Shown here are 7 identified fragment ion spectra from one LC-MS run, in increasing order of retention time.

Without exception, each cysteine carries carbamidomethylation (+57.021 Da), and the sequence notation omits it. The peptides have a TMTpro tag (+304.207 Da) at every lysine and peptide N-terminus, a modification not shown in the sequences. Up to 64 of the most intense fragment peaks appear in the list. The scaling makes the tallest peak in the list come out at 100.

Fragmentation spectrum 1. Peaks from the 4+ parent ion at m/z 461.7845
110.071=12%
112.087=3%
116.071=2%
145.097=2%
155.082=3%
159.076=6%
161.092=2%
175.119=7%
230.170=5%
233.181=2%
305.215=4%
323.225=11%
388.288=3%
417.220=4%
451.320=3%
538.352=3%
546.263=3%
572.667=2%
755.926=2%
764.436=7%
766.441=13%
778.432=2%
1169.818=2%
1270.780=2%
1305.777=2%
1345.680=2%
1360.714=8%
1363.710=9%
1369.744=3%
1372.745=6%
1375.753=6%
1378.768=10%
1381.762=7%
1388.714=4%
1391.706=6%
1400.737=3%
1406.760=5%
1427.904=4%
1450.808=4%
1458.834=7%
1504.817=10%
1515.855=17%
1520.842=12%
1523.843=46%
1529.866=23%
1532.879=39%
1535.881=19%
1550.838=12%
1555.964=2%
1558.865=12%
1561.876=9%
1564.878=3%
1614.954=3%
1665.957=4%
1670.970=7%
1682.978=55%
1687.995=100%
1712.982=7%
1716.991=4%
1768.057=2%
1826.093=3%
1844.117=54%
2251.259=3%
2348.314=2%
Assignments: y1 +R (175.119), y3 +QN (417.220), y4 +E (546.263), b2 +KK (1169.818), b4 +EE (1427.904), b5 +Q (1555.964), prec (1844.117), R-NH3 immonium (112.087), cleaved tag (305.215)
Potential peptides: {"KKEEQNR": "90%"}

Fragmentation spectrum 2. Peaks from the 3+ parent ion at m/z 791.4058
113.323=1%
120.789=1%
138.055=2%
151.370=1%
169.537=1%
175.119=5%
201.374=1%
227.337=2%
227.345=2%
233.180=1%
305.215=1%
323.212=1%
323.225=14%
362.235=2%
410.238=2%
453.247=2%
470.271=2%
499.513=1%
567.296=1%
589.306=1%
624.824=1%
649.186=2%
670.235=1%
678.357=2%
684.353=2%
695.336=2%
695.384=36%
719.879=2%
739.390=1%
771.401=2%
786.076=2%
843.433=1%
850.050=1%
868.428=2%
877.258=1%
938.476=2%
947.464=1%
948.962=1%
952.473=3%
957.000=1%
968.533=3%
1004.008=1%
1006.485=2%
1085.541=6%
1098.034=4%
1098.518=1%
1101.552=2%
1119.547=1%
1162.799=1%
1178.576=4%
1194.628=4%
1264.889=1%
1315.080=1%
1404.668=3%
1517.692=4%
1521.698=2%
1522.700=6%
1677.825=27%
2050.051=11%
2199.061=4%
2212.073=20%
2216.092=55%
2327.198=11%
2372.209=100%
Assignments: y1 +R (175.119), y4 +PPT (470.271), y7 +GPA (695.384), y12 (1178.576), y14 +PE (1404.668), b1 +G (362.235), b7 (968.533), b9 +PE (1194.628), b14 (1677.825), y4-NH3 (453.247), y7-NH3 (678.357), b9-NH3++ (589.306), prec (2372.209), cleaved tag (305.215)
Potential peptides: {"GHAGGQRPEPSSPDGPAPPTR": "90%"}
Source protein: GTP-binding protein REM 2 (Rem2, Q9WTY2)

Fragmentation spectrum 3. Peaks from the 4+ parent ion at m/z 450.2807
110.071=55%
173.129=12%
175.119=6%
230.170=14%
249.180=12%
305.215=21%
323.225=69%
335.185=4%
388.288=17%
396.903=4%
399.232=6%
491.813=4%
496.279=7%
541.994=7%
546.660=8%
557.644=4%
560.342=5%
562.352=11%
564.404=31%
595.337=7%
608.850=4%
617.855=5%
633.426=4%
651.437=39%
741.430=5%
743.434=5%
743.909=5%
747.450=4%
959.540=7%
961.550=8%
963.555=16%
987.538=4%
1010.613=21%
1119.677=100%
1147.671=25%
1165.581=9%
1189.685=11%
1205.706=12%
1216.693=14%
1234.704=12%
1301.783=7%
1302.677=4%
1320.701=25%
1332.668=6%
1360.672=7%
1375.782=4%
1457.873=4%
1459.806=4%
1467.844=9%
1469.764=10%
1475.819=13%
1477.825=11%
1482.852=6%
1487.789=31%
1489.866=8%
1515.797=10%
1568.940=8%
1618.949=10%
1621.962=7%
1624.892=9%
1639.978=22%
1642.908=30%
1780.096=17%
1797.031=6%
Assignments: y2 +LK (564.404), y3 +S (651.437), b4 (1010.613), b5 +H (1147.671), b6 +S (1234.704), b6++ (617.855), y3-H2O (633.426), b6-H2O (1216.693), b6-H2O++ (608.850), a5 (1119.677), H immonium (110.071), cleaved tag (305.215)
Potential peptides: {"KESGHSLK": "90%"}
Source protein: Sorting and assembly machinery component 50 homolog (Samm50, Q6AXV4)

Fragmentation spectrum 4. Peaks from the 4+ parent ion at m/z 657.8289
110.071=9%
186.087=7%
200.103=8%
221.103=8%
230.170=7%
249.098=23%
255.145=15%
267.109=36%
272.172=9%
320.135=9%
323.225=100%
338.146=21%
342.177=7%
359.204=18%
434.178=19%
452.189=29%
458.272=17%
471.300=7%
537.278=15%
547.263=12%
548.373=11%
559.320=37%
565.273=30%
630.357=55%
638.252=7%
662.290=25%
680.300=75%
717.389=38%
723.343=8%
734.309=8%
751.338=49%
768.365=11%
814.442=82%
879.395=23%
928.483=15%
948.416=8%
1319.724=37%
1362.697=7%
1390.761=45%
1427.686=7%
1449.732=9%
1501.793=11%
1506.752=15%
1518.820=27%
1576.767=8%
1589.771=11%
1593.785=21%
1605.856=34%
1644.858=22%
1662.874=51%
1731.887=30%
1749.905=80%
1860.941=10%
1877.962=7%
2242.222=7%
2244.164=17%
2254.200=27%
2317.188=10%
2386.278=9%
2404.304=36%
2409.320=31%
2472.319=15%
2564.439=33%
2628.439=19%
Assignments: y2 +PR (272.172), y3 +S (359.204), y4 +V (458.272), y5 +T (559.320), y6 +A (630.357), y7 +S (717.389), y8 +P (814.442), y9 +N (928.483), y2-NH3 (255.145), y3-NH3 (342.177), y15-H2O (1427.686), H immonium (110.071)
Potential peptides: {"EHANIDAQSGSQASNPSATVSPR": "90%"}
Source protein: NAD-dependent protein deacetylase sirtuin-2 (Sirt2, Q5RJQ4)

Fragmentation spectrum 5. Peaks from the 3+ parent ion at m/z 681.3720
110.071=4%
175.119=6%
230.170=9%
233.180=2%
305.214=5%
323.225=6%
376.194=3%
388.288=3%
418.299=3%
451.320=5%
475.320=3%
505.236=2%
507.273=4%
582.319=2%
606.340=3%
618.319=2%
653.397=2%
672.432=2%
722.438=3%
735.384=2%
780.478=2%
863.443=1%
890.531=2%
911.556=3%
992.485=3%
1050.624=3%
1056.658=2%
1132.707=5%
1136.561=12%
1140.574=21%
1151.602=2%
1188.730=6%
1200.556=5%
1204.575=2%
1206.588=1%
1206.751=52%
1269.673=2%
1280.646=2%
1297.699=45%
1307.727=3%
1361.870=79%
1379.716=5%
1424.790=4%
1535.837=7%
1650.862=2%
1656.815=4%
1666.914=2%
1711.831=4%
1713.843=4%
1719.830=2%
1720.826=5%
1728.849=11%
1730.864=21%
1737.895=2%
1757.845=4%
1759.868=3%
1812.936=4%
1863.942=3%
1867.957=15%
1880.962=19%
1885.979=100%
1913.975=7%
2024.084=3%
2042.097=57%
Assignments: y1 +R (175.119), y3 +NS (376.194), y4 +E (505.236), y5 +I (618.319), y6 +K (1050.624), y8 +QE (1307.727), y10 +VE (1535.837), y11 +D (1650.862), b2 +SD (507.273), b3 +V (606.340), b4 +E (735.384), b5 +Q (863.443), b6 +E (992.485), b7 +K (1424.790), b9 +IE (1666.914), prec (2042.097), cleaved tag (305.214)
Potential peptides: {"SDVEQEKIENSR": "90%"}

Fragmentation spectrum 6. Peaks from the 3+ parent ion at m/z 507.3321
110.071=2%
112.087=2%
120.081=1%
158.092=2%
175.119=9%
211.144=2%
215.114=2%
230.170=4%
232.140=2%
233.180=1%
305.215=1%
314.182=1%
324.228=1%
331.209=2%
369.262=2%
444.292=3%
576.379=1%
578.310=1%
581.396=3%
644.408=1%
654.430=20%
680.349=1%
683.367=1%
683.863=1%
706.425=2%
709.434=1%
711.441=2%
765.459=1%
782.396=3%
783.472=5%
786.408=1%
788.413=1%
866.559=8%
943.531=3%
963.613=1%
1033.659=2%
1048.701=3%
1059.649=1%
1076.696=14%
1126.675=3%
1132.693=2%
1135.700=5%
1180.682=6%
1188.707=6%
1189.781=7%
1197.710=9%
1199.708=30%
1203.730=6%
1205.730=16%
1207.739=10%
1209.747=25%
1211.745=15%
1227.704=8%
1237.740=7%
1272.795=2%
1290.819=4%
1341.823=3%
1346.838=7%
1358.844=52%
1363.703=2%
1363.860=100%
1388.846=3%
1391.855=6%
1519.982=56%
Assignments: y1 +R (175.119), y2 +G (232.140), y3 +V (331.209), y4 +I (444.292), y6 +PL (654.430), y7 +E (783.472), b1++ +K (369.262), b2 +E (866.559), b3 +P (963.613), b4 +L (1076.696), b5 +I (1189.781), y1-NH3 (158.092), y2-NH3 (215.114), y3-NH3 (314.182), y7-H2O (765.459), a4 (1048.701), prec (1519.982), R-NH3 immonium (112.087), cleaved tag (305.215)
Potential peptides: {"KEPLIVGR": "99%"}
Source protein: cysteine--tRNA ligase (Cars2, A0A8I5ZXZ9)

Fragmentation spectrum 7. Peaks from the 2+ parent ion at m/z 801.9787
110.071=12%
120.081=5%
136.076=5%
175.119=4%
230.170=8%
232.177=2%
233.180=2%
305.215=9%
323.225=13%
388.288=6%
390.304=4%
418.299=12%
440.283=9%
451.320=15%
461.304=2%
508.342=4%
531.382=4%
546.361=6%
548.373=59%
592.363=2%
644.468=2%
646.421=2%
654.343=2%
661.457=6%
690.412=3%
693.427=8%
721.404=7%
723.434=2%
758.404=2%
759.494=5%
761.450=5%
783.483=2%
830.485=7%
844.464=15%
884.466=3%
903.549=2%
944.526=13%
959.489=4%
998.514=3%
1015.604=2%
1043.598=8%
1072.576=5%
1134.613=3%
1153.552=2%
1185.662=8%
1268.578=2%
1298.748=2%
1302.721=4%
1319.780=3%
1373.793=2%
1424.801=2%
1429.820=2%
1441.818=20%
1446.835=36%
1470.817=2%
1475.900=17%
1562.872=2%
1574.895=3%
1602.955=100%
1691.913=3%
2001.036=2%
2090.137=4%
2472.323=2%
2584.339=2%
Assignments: y1 +R (175.119), y8 (844.464), y9 +D (959.489), y10 +L (1072.576), y11 +L (1185.662), b1 +L (418.299), b2 +L (531.382), b3 +L (644.468), b4 +D (759.494), b6 +SG (903.549), a1 (390.304), prec (1602.955), cleaved tag (305.215)
Potential peptides: {"LLLDSGINAQVR": "90%"}
Source protein: Caskin-1 (Caskin1, Q8VHK2)

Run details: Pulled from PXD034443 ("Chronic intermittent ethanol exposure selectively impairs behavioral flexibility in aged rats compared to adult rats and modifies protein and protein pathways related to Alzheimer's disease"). This sample is of Rattus norvegicus origin. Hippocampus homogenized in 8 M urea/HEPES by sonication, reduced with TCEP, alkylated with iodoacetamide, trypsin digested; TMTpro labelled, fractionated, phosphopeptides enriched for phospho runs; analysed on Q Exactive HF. The sample: material: hippocampus; time: young adult (8 weeks old at start); tmt mix: ethanol gavage and water gavage rats; fraction: 12. Enzyme used for proteolysis: trypsin. Data were collected on Q Exactive HF.